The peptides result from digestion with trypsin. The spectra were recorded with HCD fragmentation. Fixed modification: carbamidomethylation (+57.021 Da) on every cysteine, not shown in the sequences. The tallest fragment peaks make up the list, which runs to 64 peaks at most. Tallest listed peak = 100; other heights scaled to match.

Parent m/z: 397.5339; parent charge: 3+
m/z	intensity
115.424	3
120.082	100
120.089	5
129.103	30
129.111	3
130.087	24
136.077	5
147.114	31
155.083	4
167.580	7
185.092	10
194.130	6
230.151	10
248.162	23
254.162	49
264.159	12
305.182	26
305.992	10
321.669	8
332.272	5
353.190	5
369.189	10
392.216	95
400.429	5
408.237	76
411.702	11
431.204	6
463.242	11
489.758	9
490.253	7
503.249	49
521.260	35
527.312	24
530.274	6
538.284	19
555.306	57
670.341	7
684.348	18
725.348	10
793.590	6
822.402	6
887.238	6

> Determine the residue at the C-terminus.
Lysine (K).

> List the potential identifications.
#1 DPRPGFESGTK (99%)

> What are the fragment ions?
120.082 immonium F | 392.216 y(4) | 408.237 internal-PRPG | 555.306 internal-PRPGF | 503.249 y(5)-H2O | 254.162 internal-PR | 521.260 y(5) | 147.114 y(1) | 129.103 y(1)-H2O | 305.182 y(3) | 130.087 y(1)-NH3 | 248.162 y(2) | 538.284 y(10)^2 | 684.348 internal-PRPGFE | 411.702 y(8)^2 | 369.189 b(3) | 185.092 a(2) | 230.151 y(2)-H2O | 725.348 y(7) | 489.758 y(9)^2 | 670.341 b(6) | 822.402 y(8) | 155.083 internal-PG

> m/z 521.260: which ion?
Peak at m/z 521.260, assigned y(5): the last 5 residues (ESGTK), charge 1+.

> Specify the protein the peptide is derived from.
NEDD4-like E3 ubiquitin-protein ligase WWP2 (WWP2, O00308), residues 474 to 484.